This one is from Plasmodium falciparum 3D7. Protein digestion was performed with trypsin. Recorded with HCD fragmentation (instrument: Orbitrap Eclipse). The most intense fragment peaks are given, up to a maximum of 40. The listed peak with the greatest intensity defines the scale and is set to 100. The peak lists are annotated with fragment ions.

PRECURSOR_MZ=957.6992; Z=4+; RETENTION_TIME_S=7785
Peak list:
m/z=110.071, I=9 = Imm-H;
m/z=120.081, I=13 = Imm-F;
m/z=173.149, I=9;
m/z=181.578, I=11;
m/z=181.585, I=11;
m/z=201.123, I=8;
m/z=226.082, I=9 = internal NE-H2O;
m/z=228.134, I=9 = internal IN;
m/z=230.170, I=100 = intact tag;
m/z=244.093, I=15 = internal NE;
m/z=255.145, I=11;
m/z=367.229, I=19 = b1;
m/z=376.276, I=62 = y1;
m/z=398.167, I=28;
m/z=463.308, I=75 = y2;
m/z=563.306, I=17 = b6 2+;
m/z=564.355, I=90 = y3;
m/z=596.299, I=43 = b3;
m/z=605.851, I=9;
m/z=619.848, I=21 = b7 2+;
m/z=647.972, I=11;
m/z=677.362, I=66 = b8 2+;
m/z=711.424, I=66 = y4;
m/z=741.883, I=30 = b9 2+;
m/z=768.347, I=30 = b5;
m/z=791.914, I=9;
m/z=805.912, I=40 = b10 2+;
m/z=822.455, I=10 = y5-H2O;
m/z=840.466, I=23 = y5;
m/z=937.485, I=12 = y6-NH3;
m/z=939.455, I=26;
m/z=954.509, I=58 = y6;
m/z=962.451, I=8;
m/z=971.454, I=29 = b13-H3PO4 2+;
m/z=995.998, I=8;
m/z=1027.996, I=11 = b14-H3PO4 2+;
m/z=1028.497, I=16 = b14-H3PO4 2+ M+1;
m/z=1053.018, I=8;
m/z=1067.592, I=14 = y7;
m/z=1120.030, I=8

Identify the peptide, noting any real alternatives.
1. [+229.1629]-HNDGDK[+229.1629]IDEQM[+15.9949]S[+79.9663]DINS[+79.9663]VDLINEFTSK[+229.1629], 99%

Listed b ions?
b1, b3, b5, b6, b7, b8, b9 and b10.

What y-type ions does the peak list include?
y1, y2, y3, y4, y5, y6 and y7.

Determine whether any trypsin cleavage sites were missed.
Missed cleavages: 1; C-terminal to K6.

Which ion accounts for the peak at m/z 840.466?
The ion observed at m/z 840.466 is y5. It represents the last 5 residues (EFTSK), charge 1+.